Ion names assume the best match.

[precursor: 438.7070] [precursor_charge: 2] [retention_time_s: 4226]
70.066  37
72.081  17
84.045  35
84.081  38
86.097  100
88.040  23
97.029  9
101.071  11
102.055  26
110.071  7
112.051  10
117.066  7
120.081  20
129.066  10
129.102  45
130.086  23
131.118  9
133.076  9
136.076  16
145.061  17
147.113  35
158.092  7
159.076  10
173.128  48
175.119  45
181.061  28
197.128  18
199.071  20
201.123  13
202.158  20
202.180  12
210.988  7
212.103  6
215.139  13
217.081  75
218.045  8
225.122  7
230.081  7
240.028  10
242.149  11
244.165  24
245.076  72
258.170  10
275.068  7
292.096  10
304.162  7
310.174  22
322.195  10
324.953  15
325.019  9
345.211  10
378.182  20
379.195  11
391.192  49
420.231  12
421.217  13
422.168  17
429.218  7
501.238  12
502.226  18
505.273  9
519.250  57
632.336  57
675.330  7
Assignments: 175.119: y1; 304.162: y2; 391.192: y3; 519.250: y4; 632.336: y5; 245.076: b2; 158.092: y1-NH3; 501.238: y4-H2O; 502.226: y4-NH3; 88.040: a1; 217.081: a2; 84.045: imm. E-H2O; 86.097: imm. L/I; 101.071: imm. Q; 102.055: imm. E
Candidate peptides:
1) DELQSER	secure, 99%
Molecular formula: C34H57N11O16 | Theoretical neutral mass: 875.3985 Da | Precursor mass error: +1.1 ppm | Intensity explained: 44% | Cleavages seen: 5 of 6 | Taxon: Danio rerio | Neutral mass: 875.399 Da | Order not fixed by the main ion series: D1-E2

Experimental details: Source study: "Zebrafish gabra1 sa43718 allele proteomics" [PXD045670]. The biological source of the sample is Danio rerio. Sample conditions: material: whole brain homogenate. Protein digestion was performed with trypsin. Spectra from Q Exactive.